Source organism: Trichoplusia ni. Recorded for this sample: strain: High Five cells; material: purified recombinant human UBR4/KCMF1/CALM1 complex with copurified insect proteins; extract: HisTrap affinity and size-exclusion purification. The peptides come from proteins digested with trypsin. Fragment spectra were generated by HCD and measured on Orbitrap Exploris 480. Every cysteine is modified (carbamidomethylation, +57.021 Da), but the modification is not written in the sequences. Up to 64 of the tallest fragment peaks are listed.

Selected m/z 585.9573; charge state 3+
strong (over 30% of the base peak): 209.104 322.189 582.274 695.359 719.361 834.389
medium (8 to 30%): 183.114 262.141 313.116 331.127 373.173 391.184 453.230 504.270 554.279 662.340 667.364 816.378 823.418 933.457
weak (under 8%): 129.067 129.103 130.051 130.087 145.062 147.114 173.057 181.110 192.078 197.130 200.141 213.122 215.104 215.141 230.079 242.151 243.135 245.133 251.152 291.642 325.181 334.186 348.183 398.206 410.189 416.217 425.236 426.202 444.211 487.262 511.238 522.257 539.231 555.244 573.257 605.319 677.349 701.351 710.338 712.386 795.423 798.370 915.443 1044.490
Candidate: AHIMEIQVN(+0.98)GGTIEDK (confidence 99%)
Formula: C74H122N20O27S; Monoisotopic mass: 1754.8509 Da; Mass error: -0.5 ppm; Explained intensity: 87%; Bonds covered: 14 of 15; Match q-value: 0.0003; Taxon: Trichoplusia ni; Measured neutral mass: 1754.850 Da
Identified fragments:
m/z 147.11: y1
m/z 262.14: y2
m/z 391.18: y3
m/z 504.27: y4
m/z 605.32: y5
m/z 662.34: y6
m/z 719.36: y7
m/z 834.39: y8
m/z 933.46: y9
m/z 209.10: b2
m/z 322.19: b3
m/z 453.23: b4
m/z 582.27: b5
m/z 291.64: b5++
m/z 695.36: b6
m/z 348.18: b6++
m/z 823.42: b7
m/z 129.10: y1-H2O
m/z 130.09: y1-NH3
m/z 373.17: y3-H2O
m/z 701.35: y7-H2O
m/z 816.38: y8-H2O
m/z 915.44: y9-H2O
m/z 1044.49: y10-NH3
m/z 522.26: y10-H2O++
m/z 677.35: b6-H2O
m/z 181.11: a2
m/z 425.24: a4
m/z 554.28: a5
m/z 667.36: a6
m/z 795.42: a7
m/z 145.06: N(+0.98)G-CO internal
m/z 173.06: N(+0.98)G internal
m/z 197.13: TI-H2O internal
m/z 215.10: VN(+0.98) internal
m/z 215.14: TI internal
m/z 230.08: N(+0.98)GG internal
m/z 242.15: IQ internal
m/z 243.14: EI internal
m/z 245.13: IM internal
m/z 251.15: HI internal
m/z 331.13: N(+0.98)GGT internal
m/z 487.26: IMEI internal
m/z 511.24: HIME internal